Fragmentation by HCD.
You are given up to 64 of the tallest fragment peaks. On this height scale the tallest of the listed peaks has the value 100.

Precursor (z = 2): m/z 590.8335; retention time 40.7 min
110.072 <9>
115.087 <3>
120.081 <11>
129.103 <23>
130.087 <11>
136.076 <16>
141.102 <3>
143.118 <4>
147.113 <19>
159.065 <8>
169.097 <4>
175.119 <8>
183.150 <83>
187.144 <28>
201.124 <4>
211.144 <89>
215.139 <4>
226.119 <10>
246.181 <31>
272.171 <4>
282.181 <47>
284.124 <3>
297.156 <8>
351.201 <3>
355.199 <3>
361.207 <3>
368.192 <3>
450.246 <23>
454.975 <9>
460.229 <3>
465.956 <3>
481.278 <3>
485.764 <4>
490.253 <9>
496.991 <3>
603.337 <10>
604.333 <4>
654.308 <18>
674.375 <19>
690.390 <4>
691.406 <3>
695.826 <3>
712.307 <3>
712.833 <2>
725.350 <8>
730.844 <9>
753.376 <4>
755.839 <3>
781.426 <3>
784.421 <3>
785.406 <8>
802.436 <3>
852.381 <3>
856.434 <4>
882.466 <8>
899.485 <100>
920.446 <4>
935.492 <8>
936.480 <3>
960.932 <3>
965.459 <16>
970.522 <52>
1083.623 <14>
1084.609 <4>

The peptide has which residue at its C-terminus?
Residue: lysine (K).

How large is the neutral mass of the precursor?
By the relation M = (m/z − 1.00728) × 2, M is 1179.652 Da.

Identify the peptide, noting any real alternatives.
PLAPQALEDVK
Estimated probability: 99%

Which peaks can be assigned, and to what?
{"y_1-H2O": 129.10, "y_1-NH3": 130.09, "internal-AP-CO": 141.10, "y_1": 147.11, "internal-AP": 169.10, "a_2": 183.15, "b_2": 211.14, "internal-PQ": 226.12, "y_2": 246.18, "b_3": 282.18, "internal-APQ": 297.16, "y_3": 361.21, "internal-APQA": 368.19, "y_8++": 450.25, "y_9++": 485.76, "y_4": 490.25, "y_5": 603.34, "internal-PQALED": 654.31, "y_6": 674.38, "b_7": 691.41, "y_7-H2O": 784.42, "y_7-NH3": 785.41, "y_7": 802.44, "y_8-NH3": 882.47, "y_8": 899.49, "b_9": 935.49, "y_9": 970.52}

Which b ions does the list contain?
b2, b3, b7 and b9.

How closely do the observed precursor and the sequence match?
The m/z should be 590.8322 in theory, so the error is +2.1 ppm.